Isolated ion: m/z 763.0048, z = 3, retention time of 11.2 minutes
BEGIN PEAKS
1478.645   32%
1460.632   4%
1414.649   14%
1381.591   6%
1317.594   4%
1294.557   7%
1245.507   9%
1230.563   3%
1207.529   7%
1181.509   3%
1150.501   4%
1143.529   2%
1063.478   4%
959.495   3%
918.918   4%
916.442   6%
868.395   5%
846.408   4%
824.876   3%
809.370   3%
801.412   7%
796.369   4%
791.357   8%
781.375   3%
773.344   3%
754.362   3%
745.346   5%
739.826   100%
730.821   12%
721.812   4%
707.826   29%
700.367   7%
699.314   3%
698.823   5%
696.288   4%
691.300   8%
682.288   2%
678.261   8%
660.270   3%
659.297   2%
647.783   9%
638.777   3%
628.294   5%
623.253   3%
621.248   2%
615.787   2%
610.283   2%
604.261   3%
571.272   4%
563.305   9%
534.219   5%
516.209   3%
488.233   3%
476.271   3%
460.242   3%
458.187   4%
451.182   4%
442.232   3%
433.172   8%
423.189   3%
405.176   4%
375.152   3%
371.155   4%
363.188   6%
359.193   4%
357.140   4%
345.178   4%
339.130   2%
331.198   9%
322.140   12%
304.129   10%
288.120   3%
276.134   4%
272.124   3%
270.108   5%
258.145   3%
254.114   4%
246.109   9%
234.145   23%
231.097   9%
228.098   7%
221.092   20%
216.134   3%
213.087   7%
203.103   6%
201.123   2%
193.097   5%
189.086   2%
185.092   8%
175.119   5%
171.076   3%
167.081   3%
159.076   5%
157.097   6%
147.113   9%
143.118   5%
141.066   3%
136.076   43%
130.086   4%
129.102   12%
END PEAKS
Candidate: YGTETSGIPSSGSM[+15.9949]DTHSLESK - 99%
Modified residues: oxidation on M14
Calculated monoisotopic mass: 2285.9958 Da
Matched intensity: 83%
Backbone bonds with an ion: 20 of 21
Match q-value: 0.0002
Measured neutral mass: 2285.993 Da
Marked peaks: y1-H2O (129.10), y1-NH3 (130.09), immonium Y (136.08), int. GT-H2O (141.07), y1 (147.11), int. PS-CO (157.10), int. GT (159.08), int. PS-H2O (167.08), int. TS-H2O (171.08), int. PS (185.09), int. TS (189.09), a2 (193.10), int. SL (201.12), int. TE-CO (203.10), int. TE-H2O (213.09), y2-H2O (216.13), b2 (221.09), int. TSG-H2O (228.10), int. TE (231.10), y2 (234.15), int. TSG (246.11), int. PSS-H2O (254.11), int. SGI (258.15), int. GTE-H2O (270.11), int. PSS (272.12), int. GTE (288.12), b3-H2O (304.13), b3 (322.14), y3-H2O (345.18), int. TSGI (359.19), y3 (363.19), int. ETSG (375.15), a4 (423.19), b4-H2O (433.17), b4 (451.18), y4 (476.27), b5-H2O (534.22), y5 (563.31), y11++ (604.26), y12-CH4SO++ (615.79), b6-H2O (621.25), y12-H2O++ (638.78), y12++ (647.78), y13-CH4SO++ (659.30), y13-H2O++ (682.29), y13++ (691.30), b7 (696.29), y6 (700.37), y14-CH4SO++ (707.83), y14-H2O++ (730.82), y14++ (739.83), a8 (781.38), b8-H2O (791.36), y15++ (796.37), y7 (801.41), b8 (809.37), y16++ (824.88), y17++ (868.40), y8 (916.44), y18++ (918.92), y9 (1063.48), y11-CH4SO (1143.53), y10 (1150.50), y11 (1207.53), y12-CH4SO (1230.56), y12 (1294.56), y13-CH4SO (1317.59), y13 (1381.59), y14-CH4SO (1414.65), y14-H2O (1460.63), y14 (1478.65)

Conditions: The protease here was trypsin. Dissociation method: HCD.